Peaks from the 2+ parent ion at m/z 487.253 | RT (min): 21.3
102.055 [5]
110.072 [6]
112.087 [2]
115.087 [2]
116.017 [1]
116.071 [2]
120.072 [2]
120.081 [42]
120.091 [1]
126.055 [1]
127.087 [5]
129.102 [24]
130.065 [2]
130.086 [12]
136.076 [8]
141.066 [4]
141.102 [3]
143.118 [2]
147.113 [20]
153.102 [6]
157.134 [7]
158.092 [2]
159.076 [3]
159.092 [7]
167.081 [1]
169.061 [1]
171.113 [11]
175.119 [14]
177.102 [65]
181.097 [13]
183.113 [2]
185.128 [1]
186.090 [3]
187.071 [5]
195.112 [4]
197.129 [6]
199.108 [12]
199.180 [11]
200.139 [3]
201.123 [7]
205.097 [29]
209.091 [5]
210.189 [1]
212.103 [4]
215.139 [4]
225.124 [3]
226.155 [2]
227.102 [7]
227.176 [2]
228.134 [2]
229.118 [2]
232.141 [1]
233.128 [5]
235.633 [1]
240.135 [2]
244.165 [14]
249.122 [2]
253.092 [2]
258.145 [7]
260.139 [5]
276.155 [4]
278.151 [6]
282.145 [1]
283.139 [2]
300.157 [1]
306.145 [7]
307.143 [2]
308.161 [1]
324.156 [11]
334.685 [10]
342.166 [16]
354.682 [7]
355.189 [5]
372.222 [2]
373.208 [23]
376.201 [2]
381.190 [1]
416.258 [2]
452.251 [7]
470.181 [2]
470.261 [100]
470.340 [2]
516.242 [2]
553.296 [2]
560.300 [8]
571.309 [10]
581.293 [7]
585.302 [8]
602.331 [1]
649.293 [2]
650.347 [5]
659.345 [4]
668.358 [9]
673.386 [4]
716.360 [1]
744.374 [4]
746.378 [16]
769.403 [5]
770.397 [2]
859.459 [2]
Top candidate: GFTPTPPEK
Estimated probability: 0.99
PTMs: none
Matched intensity: 63%
From protein: Uncharacterized protein (PTTT1_LOCUS13886, A0A8J9X509)
Location: 157-165
Neutral mass: 972.491 Da
Fragment ions:
  470.261 y4
  177.102 a2
  120.081 immonium F
  205.097 b2
  129.102 y1-H2O
  373.208 y3
  147.113 y1
  181.097 internal-TP-H2O
  130.086 y1-NH3
  199.108 internal-TP
  171.113 internal-TP-CO
  324.156 internal-PPE
  571.309 y5
  334.685 y6^2+
  668.358 y6
  452.251 y4-H2O
  227.102 internal-PE
  306.145 b3
  258.145 y2-H2O
  278.151 a3
  650.347 y6-H2O
  769.403 y7
  102.055 immonium E
  209.091 internal-PE-H2O
  276.155 y2
  195.112 internal-PP
  553.296 y5-H2O
  376.201 y7-H2O^2+
  249.122 internal-FT
  235.633 y4^2+
Probably mixed in: ADIISTGAPK, charge 2, m/z 486.77; its peaks: b2 187.071, y2 244.165, b3 300.157, y4 372.222, y6 560.300, y7 673.386

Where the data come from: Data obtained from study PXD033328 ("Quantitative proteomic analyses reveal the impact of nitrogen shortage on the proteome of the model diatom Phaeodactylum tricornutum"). The sample was obtained from Phaeodactylum tricornutum. Experimental condition: strain: Pt1 CCMP2561; material: cells; time: 7 days. Protease for the digest: trypsin. Acquired on Q Exactive HF with HCD.